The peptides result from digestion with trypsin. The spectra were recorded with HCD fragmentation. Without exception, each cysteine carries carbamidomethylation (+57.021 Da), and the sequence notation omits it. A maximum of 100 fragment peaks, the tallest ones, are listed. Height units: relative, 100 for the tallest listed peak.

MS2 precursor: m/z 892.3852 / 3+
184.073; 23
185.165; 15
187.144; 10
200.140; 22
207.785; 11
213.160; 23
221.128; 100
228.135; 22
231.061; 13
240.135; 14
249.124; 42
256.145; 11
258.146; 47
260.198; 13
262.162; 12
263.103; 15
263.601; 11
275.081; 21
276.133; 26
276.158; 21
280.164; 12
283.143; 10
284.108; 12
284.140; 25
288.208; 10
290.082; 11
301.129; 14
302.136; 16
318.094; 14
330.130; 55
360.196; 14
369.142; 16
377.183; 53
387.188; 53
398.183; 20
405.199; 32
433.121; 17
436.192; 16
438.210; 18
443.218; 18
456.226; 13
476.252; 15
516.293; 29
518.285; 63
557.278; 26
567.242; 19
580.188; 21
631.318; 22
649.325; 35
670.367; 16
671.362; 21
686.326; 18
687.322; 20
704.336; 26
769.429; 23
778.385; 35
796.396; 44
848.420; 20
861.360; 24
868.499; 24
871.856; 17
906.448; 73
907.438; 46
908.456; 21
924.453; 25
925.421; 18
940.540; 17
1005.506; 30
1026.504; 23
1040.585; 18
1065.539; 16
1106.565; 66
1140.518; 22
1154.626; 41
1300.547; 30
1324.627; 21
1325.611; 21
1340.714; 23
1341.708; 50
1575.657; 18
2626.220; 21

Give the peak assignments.
y2+ +EK at 276.16 | y3+ +E at 405.20 | y4+ +L at 518.29 | y5+ +M at 649.33 | y6+ +F at 796.40 | y7+ +Q at 924.45 | y9+ +DT at 1140.52 | y10+ +C at 1300.55 | b2+ +TF at 249.12 | b3+ +Q at 377.18 | b4+ +V at 476.25 | b7+ +GGN at 704.34 | y2-H2O+ at 258.15 | y3-H2O+ at 387.19 | y5-H2O+ at 631.32 | y6-H2O+ at 778.39 | y7-H2O+ at 906.45 | y7-NH3+ at 907.44 | b7-H2O+ at 686.33 | b7-NH3+ at 687.32 | a2+ at 221.13 | internal QV-CO at 200.14 | internal QV at 228.14 | internal PW-CO at 256.15 | internal NC at 275.08 | internal PW at 284.14 | internal WN at 301.13 | internal NPW at 398.18

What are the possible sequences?
TFQVGGNPWNCNCDTQFMLEEK (confidence 0.99)
Probable co-eluting peptide: DDVIWNTAVVISHTGR (2+), giving b2+ at 231.06 | b3+ at 330.13 | b4+ at 443.22 | y5+ at 557.28 | y6+ at 670.37 | y7+ at 769.43 | y8+ at 868.50 | y10+ at 1040.59 | y11+ at 1154.63 | y12+ at 1340.71